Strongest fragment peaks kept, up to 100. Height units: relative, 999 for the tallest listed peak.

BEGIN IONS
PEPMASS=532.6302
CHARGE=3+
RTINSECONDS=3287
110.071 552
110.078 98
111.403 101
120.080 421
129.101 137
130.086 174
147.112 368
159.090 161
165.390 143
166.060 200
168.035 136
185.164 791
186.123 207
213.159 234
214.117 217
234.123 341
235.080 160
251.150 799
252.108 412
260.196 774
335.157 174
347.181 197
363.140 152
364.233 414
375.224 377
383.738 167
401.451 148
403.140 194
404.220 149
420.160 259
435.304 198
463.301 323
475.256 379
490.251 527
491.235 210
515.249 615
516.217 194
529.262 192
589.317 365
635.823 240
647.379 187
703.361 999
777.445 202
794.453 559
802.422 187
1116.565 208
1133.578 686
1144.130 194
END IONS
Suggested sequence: VLLHPSFVNVDDIK
Probability correct: 99%
Modifications: none
Elemental formula: C74H118N18O21
Matched intensity: 68%
Backbone bonds with an ion: 11 of 13
Precursor neutral mass: 1594.869 Da
Cleavage: one end was not made by the enzyme
Ions assigned: 703.36 y6 | 251.15 int. LH | 185.16 a2 | 260.20 y2 | 1133.58 y10 | 794.45 b7 | 110.07 imm. H | 490.25 y4 | 120.08 imm. F | 364.23 int. LLH | 475.26 y8^2+ | 375.22 y3 | 147.11 y1 | 589.32 y5 | 463.30 b4 | 635.82 y11^2+ | 213.16 b2 | 214.12 int. VN | 1116.57 y10-17 | 186.12 int. VN-28 | 435.30 a4 | 802.42 y7 | 647.38 b6 | 130.09 y1-17 | 129.10 y1-18

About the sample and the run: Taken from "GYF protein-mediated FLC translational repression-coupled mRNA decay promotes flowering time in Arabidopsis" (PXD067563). Sample origin: Arabidopsis thaliana. The sample: material: seedlings; time: 1 week old; genotype: wild type; treatment: GFP-Trap pull-down; extract: GFP-Trap immunoprecipitate, on-bead digest. Protein digestion was performed with trypsin. MS instrument: Orbitrap Eclipse | fragmentation: HCD.